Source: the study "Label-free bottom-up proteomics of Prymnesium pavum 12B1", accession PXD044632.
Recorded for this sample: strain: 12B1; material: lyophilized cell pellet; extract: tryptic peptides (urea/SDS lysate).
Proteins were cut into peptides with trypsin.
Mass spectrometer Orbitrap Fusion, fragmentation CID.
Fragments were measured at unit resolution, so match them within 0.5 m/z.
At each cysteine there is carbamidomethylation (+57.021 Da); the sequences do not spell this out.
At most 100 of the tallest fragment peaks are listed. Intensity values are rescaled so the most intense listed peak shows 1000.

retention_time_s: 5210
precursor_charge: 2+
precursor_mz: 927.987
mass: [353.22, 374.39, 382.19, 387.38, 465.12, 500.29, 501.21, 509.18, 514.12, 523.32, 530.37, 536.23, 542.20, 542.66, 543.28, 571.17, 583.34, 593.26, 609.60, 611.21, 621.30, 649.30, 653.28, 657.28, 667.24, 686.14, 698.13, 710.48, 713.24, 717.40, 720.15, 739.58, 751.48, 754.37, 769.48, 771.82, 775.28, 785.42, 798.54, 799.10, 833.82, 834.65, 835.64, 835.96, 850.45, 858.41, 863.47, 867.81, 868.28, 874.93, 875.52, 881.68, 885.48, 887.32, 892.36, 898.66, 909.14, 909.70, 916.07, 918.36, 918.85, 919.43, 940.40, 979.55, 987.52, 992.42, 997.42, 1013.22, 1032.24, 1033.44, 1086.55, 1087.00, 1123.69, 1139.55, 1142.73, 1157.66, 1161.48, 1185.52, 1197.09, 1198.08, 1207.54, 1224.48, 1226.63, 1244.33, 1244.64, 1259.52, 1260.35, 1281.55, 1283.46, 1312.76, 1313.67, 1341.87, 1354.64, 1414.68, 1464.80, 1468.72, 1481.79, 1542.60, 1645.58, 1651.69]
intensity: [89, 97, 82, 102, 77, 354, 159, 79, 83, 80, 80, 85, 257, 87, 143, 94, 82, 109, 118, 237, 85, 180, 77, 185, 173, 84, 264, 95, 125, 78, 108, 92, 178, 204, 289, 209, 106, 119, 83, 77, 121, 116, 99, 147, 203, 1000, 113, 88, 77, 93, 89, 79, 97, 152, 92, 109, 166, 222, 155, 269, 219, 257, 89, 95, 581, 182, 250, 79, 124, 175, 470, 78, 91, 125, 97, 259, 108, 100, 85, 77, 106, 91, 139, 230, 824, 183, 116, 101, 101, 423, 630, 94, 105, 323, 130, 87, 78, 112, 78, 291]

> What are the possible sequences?
1. ALGAQGISAVEPCLNAVGK (99%)

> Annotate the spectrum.
y4 374.39 | a7 or y6-18 583.34 | b7-18 593.26 | b7 611.21 | b9 769.48 | y15^2 771.82 | y17^2 835.96 | b10-18 850.45 | y8 858.41 | b10 868.28 | p-18^2 918.85 | b11-18 979.55 | y9 987.52 | b11 997.42 | y10 1086.55 | y11-18 1139.55 | y11 1157.66 | y12 1244.64 | y14 1414.68 | b15 1481.79 | y15 1542.60 | b17 1651.69

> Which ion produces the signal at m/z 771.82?
The peak at m/z 771.82 is the ion y15^2, which here means the last 15 residues (QGISAVEPCLNAVGK), charge 2+.

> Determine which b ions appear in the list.
b7, b9, b10, b11, b15 and b17.